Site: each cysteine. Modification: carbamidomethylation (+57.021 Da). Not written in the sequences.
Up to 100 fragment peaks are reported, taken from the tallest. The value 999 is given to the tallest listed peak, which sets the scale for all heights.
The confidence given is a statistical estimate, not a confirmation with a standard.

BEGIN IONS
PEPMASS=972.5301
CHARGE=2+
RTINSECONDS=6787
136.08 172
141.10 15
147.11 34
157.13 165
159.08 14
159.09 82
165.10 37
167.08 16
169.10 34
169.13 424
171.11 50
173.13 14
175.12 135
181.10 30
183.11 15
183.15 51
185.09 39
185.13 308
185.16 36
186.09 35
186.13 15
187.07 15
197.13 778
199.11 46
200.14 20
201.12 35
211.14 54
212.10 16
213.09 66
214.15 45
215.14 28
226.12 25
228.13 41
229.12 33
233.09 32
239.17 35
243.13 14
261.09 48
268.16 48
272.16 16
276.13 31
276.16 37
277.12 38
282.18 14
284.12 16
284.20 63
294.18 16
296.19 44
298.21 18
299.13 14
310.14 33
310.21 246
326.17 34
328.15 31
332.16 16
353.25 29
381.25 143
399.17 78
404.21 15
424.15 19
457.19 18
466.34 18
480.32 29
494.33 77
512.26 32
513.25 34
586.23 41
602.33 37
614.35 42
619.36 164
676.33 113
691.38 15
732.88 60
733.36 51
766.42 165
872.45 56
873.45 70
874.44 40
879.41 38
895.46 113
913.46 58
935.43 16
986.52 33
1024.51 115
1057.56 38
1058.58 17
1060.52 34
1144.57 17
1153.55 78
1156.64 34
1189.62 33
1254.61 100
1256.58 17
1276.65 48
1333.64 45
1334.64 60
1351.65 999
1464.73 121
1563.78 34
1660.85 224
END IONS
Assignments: 175.12 is y1 +R, 619.36 is y5, 766.42 is y6 +F, 895.46 is y7 +E, 1024.51 is y8 +E, 1254.61 is y10 +SE(+14.02), 1351.65 is y11 +P, 676.33 is y11²⁺, 1464.73 is y12 +L, 732.88 is y12²⁺, 1563.78 is y13 +V, 1660.85 is y14 +P, 185.13 is b2 +AL, 284.20 is b3 +V, 381.25 is b4 +P, 480.32 is b5 +V, 602.33 is y5-NH3, 1333.64 is y11-H2O, 1334.64 is y11-NH3, 157.13 is a2, 353.25 is a4, 167.08 is int. PS-H2O, 169.13 is int. VP-CO, 183.15 is int. LP-CO, 185.09 is int. PS, 197.13 is int. VP, 211.14 is int. LP, 277.12 is int. EF, 296.19 is int. VPV, 310.14 is int. PSE(+14.02)-H2O, 310.21 is int. LVP, 328.15 is int. PSE(+14.02), 332.16 is int. PYA, 457.19 is int. PSE(+14.02)E, 586.23 is int. PSE(+14.02)EE, 136.08 is immonium Y
Sequence: ALVPVLPSE(+14.02)EEFPYAIR
How sure: tentative
Other possibilities: n/a
Neutral mass: 1943.046 Da

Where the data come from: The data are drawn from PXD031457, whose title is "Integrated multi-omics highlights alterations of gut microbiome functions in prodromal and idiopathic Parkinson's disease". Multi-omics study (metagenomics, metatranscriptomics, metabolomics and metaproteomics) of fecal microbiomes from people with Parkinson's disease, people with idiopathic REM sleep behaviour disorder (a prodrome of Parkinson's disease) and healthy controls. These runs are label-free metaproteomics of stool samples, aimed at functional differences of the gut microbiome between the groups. The sample: organism: human gut metagenome; material: feces. Proteins were proteolysed with trypsin. The instrument in this experiment was Q Exactive HF.